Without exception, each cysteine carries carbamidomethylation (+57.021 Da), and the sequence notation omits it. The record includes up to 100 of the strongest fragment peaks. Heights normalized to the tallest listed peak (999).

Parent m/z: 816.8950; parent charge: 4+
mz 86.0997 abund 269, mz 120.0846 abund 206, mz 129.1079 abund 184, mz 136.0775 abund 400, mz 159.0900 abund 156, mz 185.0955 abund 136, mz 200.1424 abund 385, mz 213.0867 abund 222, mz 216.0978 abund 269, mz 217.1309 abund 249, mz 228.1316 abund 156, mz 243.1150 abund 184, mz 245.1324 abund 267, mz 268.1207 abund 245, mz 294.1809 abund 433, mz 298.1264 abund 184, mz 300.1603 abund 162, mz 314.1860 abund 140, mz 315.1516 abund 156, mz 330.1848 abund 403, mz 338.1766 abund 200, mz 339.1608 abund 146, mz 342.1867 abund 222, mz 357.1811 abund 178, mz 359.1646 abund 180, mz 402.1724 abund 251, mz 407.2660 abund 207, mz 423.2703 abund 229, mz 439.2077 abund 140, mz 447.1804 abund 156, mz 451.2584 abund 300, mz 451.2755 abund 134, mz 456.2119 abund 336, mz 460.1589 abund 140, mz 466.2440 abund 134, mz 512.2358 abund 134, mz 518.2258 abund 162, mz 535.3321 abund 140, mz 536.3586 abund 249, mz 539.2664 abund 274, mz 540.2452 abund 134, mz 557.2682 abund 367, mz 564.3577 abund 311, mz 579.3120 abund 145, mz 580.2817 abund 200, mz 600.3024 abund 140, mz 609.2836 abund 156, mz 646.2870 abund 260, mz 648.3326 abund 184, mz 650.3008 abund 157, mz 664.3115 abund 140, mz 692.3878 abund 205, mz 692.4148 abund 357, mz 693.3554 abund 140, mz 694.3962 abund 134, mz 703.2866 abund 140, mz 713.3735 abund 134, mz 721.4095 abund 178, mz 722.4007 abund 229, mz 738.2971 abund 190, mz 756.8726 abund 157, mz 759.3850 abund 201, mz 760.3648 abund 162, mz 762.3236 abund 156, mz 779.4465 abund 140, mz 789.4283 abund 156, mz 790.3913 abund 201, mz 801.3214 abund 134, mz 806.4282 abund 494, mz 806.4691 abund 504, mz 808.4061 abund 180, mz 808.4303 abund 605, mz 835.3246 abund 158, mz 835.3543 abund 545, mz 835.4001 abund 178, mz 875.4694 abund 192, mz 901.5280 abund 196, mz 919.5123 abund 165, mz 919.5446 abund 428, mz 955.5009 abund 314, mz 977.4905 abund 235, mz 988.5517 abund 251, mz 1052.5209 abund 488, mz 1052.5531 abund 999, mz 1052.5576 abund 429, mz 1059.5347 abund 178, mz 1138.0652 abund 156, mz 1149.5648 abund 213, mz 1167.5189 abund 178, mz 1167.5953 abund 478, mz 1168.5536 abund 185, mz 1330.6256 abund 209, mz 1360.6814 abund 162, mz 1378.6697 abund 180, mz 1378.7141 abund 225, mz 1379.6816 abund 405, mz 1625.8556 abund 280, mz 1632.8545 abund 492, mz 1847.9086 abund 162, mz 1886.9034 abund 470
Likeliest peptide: IISHIQNLSQEDPPFNTYDPFSWQIFK (65%); alternatively IISHLQNLSQEDPPFNTYDPFSWQIFK (35%)
The sequence fits with Ile and with Leu.
Interpreted peaks (first sequence): y6 (808.4303) | y9 (1167.5953) | y15 (1886.9034) | y2 (294.1809) | y8 (1052.5576) | b8 (919.5446) | immonium Y (136.0775) | b6 (692.4148) | y7 (955.5009) | b5 (564.3577) | b4 (451.2584) | b9-18 (988.5517) | b4-18^2 (217.1309) | a5 (536.3586) | a4 (423.2703) | b12 (1378.7141) | y9-18 (1149.5648) | y10 (1330.6256) | y3 (407.2660) | internal-PFSWQI (759.3850) | b8-18 (901.5280) | y5 (721.4095) | b12-18 (1360.6814) | y25^4 (760.3648) | immonium W (159.0900) | b7-17 (789.4283) | y4 (535.3321) | internal-SHIQ (466.2440)

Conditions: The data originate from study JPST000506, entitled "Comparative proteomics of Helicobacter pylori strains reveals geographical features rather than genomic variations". Experimental condition: organism: Helicobacter pylori. Protein digestion was performed with trypsin.